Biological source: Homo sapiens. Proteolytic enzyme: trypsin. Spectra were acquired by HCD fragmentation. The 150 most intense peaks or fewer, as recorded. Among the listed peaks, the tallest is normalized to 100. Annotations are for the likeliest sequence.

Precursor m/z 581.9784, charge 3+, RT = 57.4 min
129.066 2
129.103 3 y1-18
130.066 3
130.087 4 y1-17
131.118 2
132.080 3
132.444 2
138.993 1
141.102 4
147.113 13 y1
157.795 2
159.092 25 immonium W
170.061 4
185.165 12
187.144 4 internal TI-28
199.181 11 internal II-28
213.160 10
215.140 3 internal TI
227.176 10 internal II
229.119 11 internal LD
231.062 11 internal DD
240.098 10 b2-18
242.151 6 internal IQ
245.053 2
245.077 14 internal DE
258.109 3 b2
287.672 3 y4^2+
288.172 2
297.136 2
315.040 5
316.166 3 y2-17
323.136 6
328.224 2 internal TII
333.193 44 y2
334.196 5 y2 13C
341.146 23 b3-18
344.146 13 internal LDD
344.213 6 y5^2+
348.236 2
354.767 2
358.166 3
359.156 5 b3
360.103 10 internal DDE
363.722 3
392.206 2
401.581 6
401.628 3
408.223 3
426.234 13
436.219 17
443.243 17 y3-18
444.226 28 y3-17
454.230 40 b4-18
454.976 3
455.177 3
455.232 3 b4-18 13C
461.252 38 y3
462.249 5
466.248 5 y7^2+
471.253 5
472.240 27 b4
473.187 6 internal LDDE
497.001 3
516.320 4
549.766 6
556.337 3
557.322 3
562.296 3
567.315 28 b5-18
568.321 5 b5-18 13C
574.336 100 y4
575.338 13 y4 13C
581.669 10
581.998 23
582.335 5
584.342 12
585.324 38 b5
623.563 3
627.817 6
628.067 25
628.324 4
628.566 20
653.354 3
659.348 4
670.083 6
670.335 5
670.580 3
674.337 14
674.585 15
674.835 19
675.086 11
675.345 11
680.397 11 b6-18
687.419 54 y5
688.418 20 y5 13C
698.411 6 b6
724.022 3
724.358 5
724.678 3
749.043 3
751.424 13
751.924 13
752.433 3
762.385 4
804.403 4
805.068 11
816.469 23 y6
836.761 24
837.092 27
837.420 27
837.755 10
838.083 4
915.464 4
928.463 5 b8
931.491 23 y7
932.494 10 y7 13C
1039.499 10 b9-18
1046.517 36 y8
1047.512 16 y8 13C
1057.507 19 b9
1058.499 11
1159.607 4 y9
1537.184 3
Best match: Q(+0.98)QTIILDDELIQWK (confidence 90%) / QQ(+0.98)TIILDDELIQWK (confidence 5%)
The peaks do not settle the modification site.
Elemental formula: C79H126N18O26
Calculated mass: 1742.9091 Da
Explained intensity: 61%
Residues whose order the peaks leave open: Q1-Q2